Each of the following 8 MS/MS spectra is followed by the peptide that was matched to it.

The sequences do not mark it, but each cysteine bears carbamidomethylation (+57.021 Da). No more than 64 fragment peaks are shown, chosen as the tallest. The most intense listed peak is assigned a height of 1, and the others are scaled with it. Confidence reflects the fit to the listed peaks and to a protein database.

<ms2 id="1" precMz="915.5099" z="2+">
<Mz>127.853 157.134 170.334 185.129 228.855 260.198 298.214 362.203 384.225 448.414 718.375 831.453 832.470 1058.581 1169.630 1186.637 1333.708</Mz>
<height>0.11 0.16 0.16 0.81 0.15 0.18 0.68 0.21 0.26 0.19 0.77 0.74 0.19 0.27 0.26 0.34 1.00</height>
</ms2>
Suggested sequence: IALAQFQNIINLEGSAK
Estimated probability: 99%
Runners-up: none close
Fragment assignments:
- a2, 157.134
- b2, 185.129
- b3, 298.214
- y4, 362.203
- internal ALAQ, 384.225
- y7, 718.375
- y8, 831.453
- y10, 1058.581
- y11-NH3, 1169.630
- y11, 1186.637
- y12, 1333.708

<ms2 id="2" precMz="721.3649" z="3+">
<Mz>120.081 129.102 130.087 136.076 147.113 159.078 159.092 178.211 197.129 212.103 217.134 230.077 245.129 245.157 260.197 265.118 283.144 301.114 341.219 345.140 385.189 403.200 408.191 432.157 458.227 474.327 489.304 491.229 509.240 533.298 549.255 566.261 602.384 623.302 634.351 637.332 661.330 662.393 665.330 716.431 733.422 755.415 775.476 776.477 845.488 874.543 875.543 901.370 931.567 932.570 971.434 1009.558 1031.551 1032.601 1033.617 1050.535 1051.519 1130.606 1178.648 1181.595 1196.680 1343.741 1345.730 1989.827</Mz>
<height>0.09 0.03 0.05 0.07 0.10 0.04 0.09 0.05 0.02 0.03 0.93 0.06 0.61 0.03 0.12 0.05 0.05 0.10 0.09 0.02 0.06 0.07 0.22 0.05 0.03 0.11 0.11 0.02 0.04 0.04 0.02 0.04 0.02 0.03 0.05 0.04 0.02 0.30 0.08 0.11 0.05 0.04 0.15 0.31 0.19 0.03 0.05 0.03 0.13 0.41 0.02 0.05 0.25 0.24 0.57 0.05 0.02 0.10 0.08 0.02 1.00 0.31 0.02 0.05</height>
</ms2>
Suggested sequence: GTADISDMQLVWENITQLK
Estimated probability: 99%
Runners-up: none close
Fragment assignments:
- y1-H2O, 129.102
- y1-NH3, 130.087
- y1, 147.113
- b2, 159.078
- imm. W, 159.092
- b3-H2O, 212.103
- y4++, 245.157
- y2, 260.197
- b4, 345.140
- b5, 458.227
- y4, 489.304
- y5, 602.384
- y6, 716.431
- y7, 845.488
- b9-H2O, 901.370
- y8, 1031.551
- y9, 1130.606

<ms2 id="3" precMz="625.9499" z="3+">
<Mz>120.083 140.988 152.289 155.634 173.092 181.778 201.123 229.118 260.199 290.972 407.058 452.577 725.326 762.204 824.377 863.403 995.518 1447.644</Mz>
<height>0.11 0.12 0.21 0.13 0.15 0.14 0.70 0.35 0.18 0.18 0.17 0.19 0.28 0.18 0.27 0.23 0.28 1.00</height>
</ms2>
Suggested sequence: VEAEPEDDKSEEEEIK
Estimated probability: 90%
Runners-up: none close
Fragment assignments:
- a2, 201.123
- b2, 229.118
- y2, 260.199
- y14++, 824.377
- y7, 863.403
- y12, 1447.644

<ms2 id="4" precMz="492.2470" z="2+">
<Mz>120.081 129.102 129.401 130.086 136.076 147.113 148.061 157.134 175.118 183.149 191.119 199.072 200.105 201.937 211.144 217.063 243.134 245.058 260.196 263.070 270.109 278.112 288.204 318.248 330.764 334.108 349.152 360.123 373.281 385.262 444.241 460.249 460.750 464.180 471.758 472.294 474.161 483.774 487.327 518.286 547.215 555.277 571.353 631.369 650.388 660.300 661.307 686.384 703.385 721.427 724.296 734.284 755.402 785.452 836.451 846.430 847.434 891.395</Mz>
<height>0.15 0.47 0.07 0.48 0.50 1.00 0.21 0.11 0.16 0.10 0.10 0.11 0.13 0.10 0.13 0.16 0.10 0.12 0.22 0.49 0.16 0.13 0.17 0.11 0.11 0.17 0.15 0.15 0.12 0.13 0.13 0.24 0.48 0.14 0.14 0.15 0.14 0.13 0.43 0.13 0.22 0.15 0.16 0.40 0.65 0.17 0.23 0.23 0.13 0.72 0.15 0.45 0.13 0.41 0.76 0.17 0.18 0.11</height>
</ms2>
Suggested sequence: M[Oxidation]DAYNIIK
Estimated probability: 99%
Runners-up: none close
Fragment assignments:
- y1-H2O, 129.102
- y1-NH3, 130.086
- imm. Y, 136.076
- y1, 147.113
- b2-CH4SO, 199.072
- b2-H2O, 245.058
- y2, 260.196
- b2, 263.070
- b3-CH4SO, 270.109
- internal YN, 278.112
- b3, 334.108
- internal AYN, 349.152
- y3, 373.281
- parent-CH4SO++, 460.249
- internal DAYN, 464.180
- y4, 487.327
- b5-CH4SO, 547.215
- y5, 650.388
- b6-CH4SO, 660.300
- y6, 721.427
- b6, 724.296
- y7, 836.451

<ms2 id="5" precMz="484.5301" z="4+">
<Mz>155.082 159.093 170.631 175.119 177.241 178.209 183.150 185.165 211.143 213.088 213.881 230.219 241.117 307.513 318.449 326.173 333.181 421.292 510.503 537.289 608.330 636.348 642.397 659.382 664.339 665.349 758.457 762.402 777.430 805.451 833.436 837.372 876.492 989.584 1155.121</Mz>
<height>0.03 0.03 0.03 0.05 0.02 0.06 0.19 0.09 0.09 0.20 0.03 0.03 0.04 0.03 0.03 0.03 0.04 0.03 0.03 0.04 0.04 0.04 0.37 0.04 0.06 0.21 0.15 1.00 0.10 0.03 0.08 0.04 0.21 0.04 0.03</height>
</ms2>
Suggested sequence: VLALHEAAALLAPGAGPHAR
Estimated probability: 90%
Runners-up: none close
Fragment assignments:
- internal PG, 155.082
- y1, 175.119
- a2, 185.165
- y7++, 333.181
- y5, 537.289
- y6, 608.330
- y7, 665.349
- y8, 762.402
- b8, 805.451
- y9, 833.436
- b9, 876.492
- b10, 989.584

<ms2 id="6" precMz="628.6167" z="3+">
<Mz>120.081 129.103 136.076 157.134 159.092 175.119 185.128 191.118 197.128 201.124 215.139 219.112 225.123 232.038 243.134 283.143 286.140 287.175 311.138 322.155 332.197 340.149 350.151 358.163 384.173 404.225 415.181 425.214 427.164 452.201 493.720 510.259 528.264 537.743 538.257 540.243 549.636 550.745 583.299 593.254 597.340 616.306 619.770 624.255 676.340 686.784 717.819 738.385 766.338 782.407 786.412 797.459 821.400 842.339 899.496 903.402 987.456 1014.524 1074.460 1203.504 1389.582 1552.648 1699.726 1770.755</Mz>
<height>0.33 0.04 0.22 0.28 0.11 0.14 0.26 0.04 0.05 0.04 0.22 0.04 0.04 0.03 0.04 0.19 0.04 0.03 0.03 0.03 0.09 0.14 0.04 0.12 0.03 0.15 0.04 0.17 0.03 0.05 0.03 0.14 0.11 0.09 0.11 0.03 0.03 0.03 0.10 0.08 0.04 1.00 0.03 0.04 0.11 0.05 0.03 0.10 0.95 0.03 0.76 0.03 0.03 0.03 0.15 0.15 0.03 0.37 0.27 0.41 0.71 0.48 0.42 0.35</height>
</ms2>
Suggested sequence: IAFYWEGNHPEDYSR
Estimated probability: 99%
Runners-up: none close
Fragment assignments:
- imm. F, 120.081
- imm. Y, 136.076
- a2, 157.134
- imm. W, 159.092
- y1, 175.119
- b2, 185.128
- internal AF-CO, 191.118
- internal AF, 219.112
- internal FY-CO, 283.143
- internal FY, 311.138
- internal YW-CO, 322.155
- b3, 332.197
- internal YW, 350.151
- y3, 425.214
- y7++, 452.201
- y4, 540.243
- y10-H2O++, 593.254
- y11-NH3++, 686.784
- y6, 766.338
- y7, 903.402
- y9, 1074.460
- y10, 1203.504
- y11, 1389.582
- y12, 1552.648
- y13, 1699.726
- y14, 1770.755

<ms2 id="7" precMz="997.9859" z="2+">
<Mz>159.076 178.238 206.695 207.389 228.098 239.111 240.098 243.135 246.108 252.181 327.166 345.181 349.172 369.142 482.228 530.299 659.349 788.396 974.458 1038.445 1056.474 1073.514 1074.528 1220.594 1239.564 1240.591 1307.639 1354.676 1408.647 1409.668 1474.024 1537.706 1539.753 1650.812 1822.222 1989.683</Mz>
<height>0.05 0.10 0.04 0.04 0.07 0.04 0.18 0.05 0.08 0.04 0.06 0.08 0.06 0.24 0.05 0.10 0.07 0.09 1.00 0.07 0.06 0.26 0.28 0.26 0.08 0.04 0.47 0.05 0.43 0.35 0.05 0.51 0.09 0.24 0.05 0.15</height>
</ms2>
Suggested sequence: TGSVLETSFVGEEEGAQVR
Estimated probability: 99%
Runners-up: none close
Fragment assignments:
- b2, 159.076
- b3-H2O, 228.098
- internal LE, 243.135
- b3, 246.108
- b4-H2O, 327.166
- b4, 345.181
- y5, 530.299
- y6, 659.349
- y7, 788.396
- y9, 974.458
- y10, 1073.514
- y11, 1220.594
- y12, 1307.639
- y13, 1408.647
- y14, 1537.706
- y15, 1650.812

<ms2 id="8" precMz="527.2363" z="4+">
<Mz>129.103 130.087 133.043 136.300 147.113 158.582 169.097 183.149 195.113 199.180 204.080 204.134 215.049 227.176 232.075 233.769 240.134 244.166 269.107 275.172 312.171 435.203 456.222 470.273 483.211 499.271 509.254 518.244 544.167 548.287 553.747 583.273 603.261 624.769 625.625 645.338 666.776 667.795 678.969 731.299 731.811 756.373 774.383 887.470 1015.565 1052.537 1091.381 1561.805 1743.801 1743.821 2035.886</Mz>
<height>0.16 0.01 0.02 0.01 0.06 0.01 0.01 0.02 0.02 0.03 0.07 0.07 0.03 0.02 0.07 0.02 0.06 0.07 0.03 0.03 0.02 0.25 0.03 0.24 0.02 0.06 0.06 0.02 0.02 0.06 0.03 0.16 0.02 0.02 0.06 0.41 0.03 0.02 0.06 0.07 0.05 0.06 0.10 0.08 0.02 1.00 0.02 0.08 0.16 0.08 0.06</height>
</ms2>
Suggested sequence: ACMHDCTSQKLEPICAGK
Estimated probability: 99%
Runners-up: none close
Fragment assignments:
- y1-H2O, 129.103
- y1-NH3, 130.087
- imm. C(cam), 133.043
- y1, 147.113
- a2, 204.080
- y2, 204.134
- b2, 232.075
- internal MH, 269.107
- y3, 275.172
- y4, 435.203
- internal CMHD, 544.167
- y5, 548.287
- y16+++, 625.625
- y6, 645.338
- b11++, 666.776
- y17+++, 678.969
- b12++, 731.299
- y7-H2O, 756.373
- y7, 774.383
- y8, 887.470
- y9, 1015.565
- b9, 1091.381
- y15, 1743.821

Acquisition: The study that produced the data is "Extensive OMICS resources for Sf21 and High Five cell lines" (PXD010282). The study's record names Spodoptera frugiperda and Trichoplusia ni. The proteins underwent trypsin digestion. The software merged each recognised isotope cluster into one peak at charge 1.